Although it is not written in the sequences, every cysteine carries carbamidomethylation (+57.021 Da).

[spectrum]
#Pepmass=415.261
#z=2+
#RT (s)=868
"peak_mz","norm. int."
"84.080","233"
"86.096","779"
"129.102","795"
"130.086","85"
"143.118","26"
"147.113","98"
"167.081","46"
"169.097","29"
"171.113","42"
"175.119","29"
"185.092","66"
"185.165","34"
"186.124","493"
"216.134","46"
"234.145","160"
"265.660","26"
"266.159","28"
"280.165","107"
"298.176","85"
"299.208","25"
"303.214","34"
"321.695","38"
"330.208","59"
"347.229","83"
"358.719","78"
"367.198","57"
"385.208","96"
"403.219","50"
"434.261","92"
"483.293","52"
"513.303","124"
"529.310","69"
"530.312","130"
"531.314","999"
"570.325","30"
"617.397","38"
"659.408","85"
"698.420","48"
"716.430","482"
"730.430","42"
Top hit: IGKPSISK
Match probability: 0.50
Runners-up: IGKPSLSK (0.50)
What each peak is for the leading candidate: 147.11 [y1], 234.15 [y2], 347.23 [y3], 434.26 [y4], 531.31 [y5], 266.16 [y5 2+], 659.41 [y6], 330.21 [y6 2+], 716.43 [y7], 358.72 [y7 2+], 171.11 [b2], 299.21 [b3], 483.29 [b5], 129.10 [y1-H2O], 130.09 [y1-NH3], 216.13 [y2-H2O], 513.30 [y5-H2O], 321.70 [y6-NH3 2+], 698.42 [y7-H2O], 143.12 [a2], 167.08 [internal PS-H2O], 185.09 [internal PS], 186.12 [internal GK], 280.17 [internal PSI-H2O], 298.18 [internal PSI], 385.21 [internal PSIS], 84.08 [imm. K-NH3], 86.10 [imm. L/I]

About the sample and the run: Organism of origin: Lathyrus oleraceus. Pea chloroplasts were lysed, and membranes were separated on discontinuous then continuous sucrose gradients. Fractions were TCA-precipitated, gel-loaded and digested in-gel with trypsin. Peptides were run by nano-LC-MS/MS on a CSH C18 column with an Orbitrap Eclipse and searched with Mascot. The protease here was trypsin. Acquired on Orbitrap Eclipse.